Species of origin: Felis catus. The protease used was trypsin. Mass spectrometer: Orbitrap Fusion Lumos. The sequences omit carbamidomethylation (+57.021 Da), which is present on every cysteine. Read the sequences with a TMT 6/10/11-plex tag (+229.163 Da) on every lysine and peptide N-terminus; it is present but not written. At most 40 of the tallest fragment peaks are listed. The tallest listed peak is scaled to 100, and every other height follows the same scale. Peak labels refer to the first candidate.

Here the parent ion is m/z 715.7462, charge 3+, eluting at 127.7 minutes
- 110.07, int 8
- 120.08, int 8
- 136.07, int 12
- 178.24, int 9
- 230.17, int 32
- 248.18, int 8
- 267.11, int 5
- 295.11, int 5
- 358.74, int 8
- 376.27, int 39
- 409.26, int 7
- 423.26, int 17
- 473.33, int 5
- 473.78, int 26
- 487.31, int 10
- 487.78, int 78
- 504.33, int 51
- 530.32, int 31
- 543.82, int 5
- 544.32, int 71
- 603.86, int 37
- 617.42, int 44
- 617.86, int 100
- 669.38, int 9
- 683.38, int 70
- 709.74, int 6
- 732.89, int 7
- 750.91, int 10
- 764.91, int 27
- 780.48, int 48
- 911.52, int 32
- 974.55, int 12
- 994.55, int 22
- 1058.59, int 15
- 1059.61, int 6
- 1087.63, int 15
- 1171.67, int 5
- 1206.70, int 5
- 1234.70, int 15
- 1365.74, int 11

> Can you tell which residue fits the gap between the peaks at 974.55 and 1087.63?
The separation is 113.08, consistent with leucine or isoleucine (L/I) at residue mass 113.08.

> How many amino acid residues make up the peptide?
11 residues long.

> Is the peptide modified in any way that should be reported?
None.

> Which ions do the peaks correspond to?
* 120.08 = Imm-F
* 136.07 = Imm-Y
* 230.17 = tag ion
* 267.11 = MY-CO internal
* 295.11 = MY internal
* 358.74 = b2++
* 376.27 = y1+
* 423.26 = b3++
* 487.31 = y2-NH3+
* 487.78 = b4++
* 504.33 = y2+
* 544.32 = b5++
* 617.42 = y3+
* 617.86 = b6++
* 683.38 = b7++
* 709.74 = prec-H2O+++
* 764.91 = b8++
* 780.48 = y4+
* 911.52 = y5+
* 974.55 = b4+
* 1058.59 = y6+
* 1087.63 = b5+
* 1171.67 = y7+
* 1206.70 = a6+
* 1234.70 = b6+
* 1365.74 = b7+

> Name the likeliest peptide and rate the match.
KEEELFMYLQK (0.99)

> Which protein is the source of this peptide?
Peroxisomal bifunctional enzyme (EHHADH, A0ABI8A615), residues 334 to 344.

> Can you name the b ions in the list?
b2, b3, b4, b5, b6, b7 and b8.